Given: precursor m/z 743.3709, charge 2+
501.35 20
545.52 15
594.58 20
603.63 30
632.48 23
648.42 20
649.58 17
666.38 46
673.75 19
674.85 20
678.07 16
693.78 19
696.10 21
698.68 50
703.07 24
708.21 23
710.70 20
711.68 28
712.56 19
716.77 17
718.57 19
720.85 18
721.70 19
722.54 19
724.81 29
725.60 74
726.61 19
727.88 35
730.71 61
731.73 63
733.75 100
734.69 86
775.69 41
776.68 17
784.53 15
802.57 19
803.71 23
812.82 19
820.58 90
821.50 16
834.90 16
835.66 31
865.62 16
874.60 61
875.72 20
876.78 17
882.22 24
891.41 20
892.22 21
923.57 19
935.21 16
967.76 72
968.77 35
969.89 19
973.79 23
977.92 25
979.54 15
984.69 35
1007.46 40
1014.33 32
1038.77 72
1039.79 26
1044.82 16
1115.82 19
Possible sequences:
1. GSGFVAFSTSDAALR, probability 90%
Mods: none; Monoisotopic mass: 1484.7260 Da; Mass error: +0.9 ppm; Share of listed intensity explained: 29%; Cleavages seen: 6 of 14; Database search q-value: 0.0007; Protein's organism: Selaginella moellendorffii; Precursor neutral mass: 1484.727 Da; Stretches of unproven order: G1-V5, D11-R15
Peak assignments: 501.35 b6-H2O; 545.52 y5; 632.48 y6; 648.42 b7-H2O; 666.38 b7; 733.75 y7; 820.58 y8; 821.50 y8 iso1; 923.57 b10-H2O; 967.76 y9; 968.77 y9 iso1; 1038.77 y10; 1039.79 y10 iso1

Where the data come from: Organism(s): Selaginella moellendorffii. Experimental condition: run type: fraction series; material: green tissue; extract: native protein extract, size exclusion chromatography; fraction: SEC fraction 12. The sample was digested using trypsin. For these measurements the instrument was Orbitrap Fusion Lumos. Fragment tolerance: 0.5 m/z.